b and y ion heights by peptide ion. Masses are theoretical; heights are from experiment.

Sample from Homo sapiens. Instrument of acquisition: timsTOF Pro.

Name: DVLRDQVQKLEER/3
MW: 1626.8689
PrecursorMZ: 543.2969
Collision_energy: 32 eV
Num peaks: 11
152.584 77 y2^2
433.204 572 y3
484.288 461 b4
546.288 948 y4
599.315 931 b5
674.383 854 y5
727.373 333 b6
727.386 580 b12^2
802.442 563 y6
826.442 999 b7
954.500 794 b8

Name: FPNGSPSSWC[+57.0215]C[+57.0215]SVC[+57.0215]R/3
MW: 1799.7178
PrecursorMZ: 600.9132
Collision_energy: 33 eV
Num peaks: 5
245.128 999 b2
416.193 495 b4
960.421 76 b9
1120.452 76 b10
1201.455 663 y9

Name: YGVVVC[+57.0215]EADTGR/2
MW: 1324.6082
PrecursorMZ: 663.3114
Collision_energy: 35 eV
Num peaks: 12
221.092 546 b2
320.160 931 b3
333.188 871 y3
419.229 546 b4
518.297 248 b5
519.252 504 y5
648.295 666 y6
808.325 563 y7
878.408 512 b8
907.394 999 y8
993.435 546 b9
1006.462 401 y9

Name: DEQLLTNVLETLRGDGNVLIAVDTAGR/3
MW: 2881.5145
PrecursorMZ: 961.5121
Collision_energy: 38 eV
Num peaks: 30
373.135 307 b3
458.267 392 y9^2
486.219 999 b4
519.252 295 y5
599.304 443 b5
618.321 358 y6
689.358 318 y7
700.351 204 b6
802.442 500 y8
813.950 670 y16^2
864.474 601 y17^2
913.463 414 b8
915.526 743 y9
928.995 517 y18^2
934.971 437 b17^2
985.537 522 y19^2
1014.594 295 y10
1026.547 255 b9
1035.071 647 y20^2
1041.047 585 b19^2
1092.093 477 y21^2
1133.108 426 b21^2
1142.616 851 y22^2
1155.589 216 b10
1185.659 272 y12
1199.158 307 y23^2
1240.156 659 b23^2
1255.700 375 y24^2
1319.730 380 y25^2
1369.721 363 b12

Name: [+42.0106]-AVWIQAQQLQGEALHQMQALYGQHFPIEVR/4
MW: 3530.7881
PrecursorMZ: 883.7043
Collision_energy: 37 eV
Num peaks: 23
399.203 999 b3
512.287 553 b4
513.280 333 y8^2
541.791 619 y9^2
613.367 339 y5
640.345 714 b5
679.864 399 y11^2
711.382 422 b6
715.383 666 y12^2
760.435 529 y6
779.412 619 y13^2
844.932 505 y14^2
897.494 339 y7
908.962 565 y15^2
967.500 268 b8
977.491 571 y16^2
1034.033 541 y17^2
1082.574 600 y9
1134.073 303 y19^2
1162.584 363 y20^2
1226.613 666 y21^2
1245.637 238 y10
1283.155 470 y22^2